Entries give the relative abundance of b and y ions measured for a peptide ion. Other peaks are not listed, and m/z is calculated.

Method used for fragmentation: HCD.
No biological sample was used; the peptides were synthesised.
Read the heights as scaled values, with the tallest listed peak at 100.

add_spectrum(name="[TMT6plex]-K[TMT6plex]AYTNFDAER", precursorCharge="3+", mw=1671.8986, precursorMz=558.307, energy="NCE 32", mzs=np.array([649.861, 375.199, 175.119, 749.901, 685.379, 518.813, 411.268, 294.218, 329.736, 592.347, 461.792, 852.385, 751.337, 1086.485, 304.162, 637.294, 1015.448]), intensities=np.array([100, 52, 46, 32, 22, 14, 12, 9, 8, 8, 6, 6, 5, 4, 3, 3, 3]), assignment=["b7^2", "y3", "y1", "b9^2", "b8^2", "b5^2", "b3^2", "b1^2", "b2^2", "b6^2", "b4^2", "y7", "y6", "y9", "y2", "y5", "y8"])

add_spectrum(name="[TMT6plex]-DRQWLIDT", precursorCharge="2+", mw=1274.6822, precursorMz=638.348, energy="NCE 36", mzs=np.array([578.819, 464.764, 408.222, 521.306, 928.520, 501.298, 815.436, 345.197, 931.500, 120.066, 235.092, 1041.604, 1156.631, 348.177]), intensities=np.array([100, 56, 34, 30, 29, 14, 14, 12, 12, 11, 10, 4, 3, 2]), assignment=["b7^2", "b5^2", "b4^2", "b6^2", "b5", "b2", "b4", "b1", "y7", "y1", "y2", "b6", "b7", "y3"])

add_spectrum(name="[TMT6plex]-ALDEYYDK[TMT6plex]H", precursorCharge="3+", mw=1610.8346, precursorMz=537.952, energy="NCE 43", mzs=np.array([529.318, 658.361, 156.077, 513.335, 301.207, 414.291, 821.424, 628.362, 1099.515, 791.425, 257.171, 314.684, 396.216, 954.488, 984.488, 477.748]), intensities=np.array([100, 70, 66, 24, 21, 18, 13, 11, 10, 8, 5, 4, 3, 2, 2, 1]), assignment=["b3", "b4", "y1", "y2", "b1", "b2", "b5", "y3", "b7", "y4", "y2^2", "y3^2", "y4^2", "y5", "b6", "y5^2"])

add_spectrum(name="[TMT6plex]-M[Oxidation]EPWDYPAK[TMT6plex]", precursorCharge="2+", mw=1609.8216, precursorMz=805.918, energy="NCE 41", mzs=np.array([544.366, 707.429, 376.276, 1105.588, 822.456, 377.206, 447.313, 506.248, 904.407, 1008.535, 553.298, 1067.471, 1234.631]), intensities=np.array([100, 80, 44, 26, 20, 9, 9, 9, 8, 6, 2, 2, 2]), assignment=["y3", "y4", "y1", "y7", "y5", "b1", "y2", "b2", "b5", "y6", "y7^2", "b6", "y8"])

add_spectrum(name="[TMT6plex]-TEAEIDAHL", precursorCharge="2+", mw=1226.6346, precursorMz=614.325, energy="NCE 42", mzs=np.array([888.451, 660.340, 269.161, 460.260, 531.298, 959.488, 773.424, 331.218, 340.198, 455.225]), intensities=np.array([100, 70, 38, 25, 25, 13, 12, 10, 6, 2]), assignment=["b6", "b4", "y2", "b2", "b3", "b7", "b5", "b1", "y3", "y4"])

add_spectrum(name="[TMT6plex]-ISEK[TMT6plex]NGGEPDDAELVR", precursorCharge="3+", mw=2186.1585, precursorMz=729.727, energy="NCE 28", mzs=np.array([637.361, 800.915, 743.401, 587.351, 900.954, 175.119, 914.458, 702.378, 957.496, 922.963, 387.271, 343.254, 1007.031, 515.818, 814.926, 458.797, 544.329, 559.329, 836.433, 516.314, 457.733, 572.840, 274.187, 879.447]), intensities=np.array([100, 100, 67, 64, 44, 33, 33, 30, 26, 25, 22, 21, 21, 15, 14, 11, 10, 10, 10, 8, 5, 5, 3, 3]), assignment=["b8^2", "b11^2", "b10^2", "y5", "b13^2", "y1", "y8", "y6", "b14^2", "y15^2", "y3", "b1", "b15^2", "b5^2", "y13^2", "b4^2", "b6^2", "b3", "b12^2", "y4", "y8^2", "b7^2", "y2", "y14^2"])

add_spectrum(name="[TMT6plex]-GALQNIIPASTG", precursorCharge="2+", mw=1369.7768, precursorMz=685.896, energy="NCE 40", mzs=np.array([713.414, 826.498, 599.371, 471.313, 432.209, 358.229, 939.582, 177.087, 264.119, 287.192, 335.156, 545.293]), intensities=np.array([100, 39, 31, 23, 17, 14, 10, 5, 5, 2, 1, 1]), assignment=["b5", "b6", "b4", "b3", "y5", "b2", "b7", "y2", "y3", "b1", "y4", "y6"])

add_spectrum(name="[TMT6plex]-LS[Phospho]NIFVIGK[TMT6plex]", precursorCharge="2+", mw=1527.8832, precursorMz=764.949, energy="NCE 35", mzs=np.array([433.297, 546.381, 792.518, 343.254, 645.450, 1019.645, 737.380, 376.276, 884.448, 905.602, 983.516, 510.253, 624.296, 1096.600, 1186.643, 1153.622]), intensities=np.array([100, 75, 72, 56, 44, 30, 26, 25, 15, 15, 15, 11, 8, 8, 4, 3]), assignment=["y2", "y3", "y5", "b1", "y4", "y7", "b4", "y1", "b5", "y6", "b6", "b2", "b3", "b7", "y8", "b8"])

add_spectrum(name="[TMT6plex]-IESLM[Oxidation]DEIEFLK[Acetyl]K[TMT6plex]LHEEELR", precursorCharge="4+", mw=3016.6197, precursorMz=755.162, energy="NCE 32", mzs=np.array([921.520, 856.998, 672.413, 978.062, 1063.518, 783.464, 726.922, 288.203, 1100.097, 812.390, 559.329, 934.475, 614.682, 641.869, 819.448, 675.331, 910.815, 695.391, 406.698, 652.377, 175.119, 571.668, 1042.583, 522.645, 546.288, 733.733]), intensities=np.array([100, 65, 42, 41, 34, 33, 29, 28, 27, 26, 24, 20, 16, 16, 16, 14, 12, 11, 10, 10, 9, 9, 8, 7, 6, 6]), assignment=["y12^2", "y11^2", "b4", "y13^2", "b7", "y10^2", "y9^2", "y2", "y15^2", "y6", "b3", "b6", "y12^3", "y8^2", "b5", "y5", "b18^3", "y14^3", "y6^2", "y13^3", "y1", "y11^3", "y14^2", "y10^3", "y4", "y15^3"])

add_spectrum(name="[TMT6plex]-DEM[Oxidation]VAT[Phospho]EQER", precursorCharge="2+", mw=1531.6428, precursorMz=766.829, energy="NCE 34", mzs=np.array([175.119, 561.263, 345.197, 432.220, 474.240, 791.381, 720.344, 621.275, 304.162, 1101.437]), intensities=np.array([100, 86, 76, 65, 59, 25, 24, 21, 17, 3]), assignment=["y1", "y4", "b1", "y3", "b2", "b5", "b4", "b3", "y2", "b7"])

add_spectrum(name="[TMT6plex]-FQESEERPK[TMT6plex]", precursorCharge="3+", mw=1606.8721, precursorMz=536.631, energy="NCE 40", mzs=np.array([473.328, 379.740, 634.340, 487.777, 376.276, 315.218, 850.414, 505.297, 568.283, 616.328, 237.168, 377.239, 721.372, 979.457, 552.298, 974.547, 1103.589, 444.261, 1231.648, 629.430, 887.515]), intensities=np.array([100, 69, 29, 28, 25, 24, 22, 21, 18, 17, 16, 16, 16, 8, 4, 3, 3, 2, 2, 1, 1]), assignment=["y2", "y4^2", "b3", "y6^2", "y1", "y3^2", "b5", "b2", "b7^2", "y8^2", "y2^2", "b1", "b4", "b6", "y7^2", "y6", "y7", "y5^2", "y8", "y3", "y5"])

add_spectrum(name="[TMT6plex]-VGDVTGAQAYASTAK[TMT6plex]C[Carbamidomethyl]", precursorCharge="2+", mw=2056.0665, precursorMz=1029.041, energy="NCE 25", mzs=np.array([1029.524, 1028.557, 501.287, 940.020]), intensities=np.array([100, 6, 2, 2]), assignment=["y7", "b9", "b3", "b15^2"])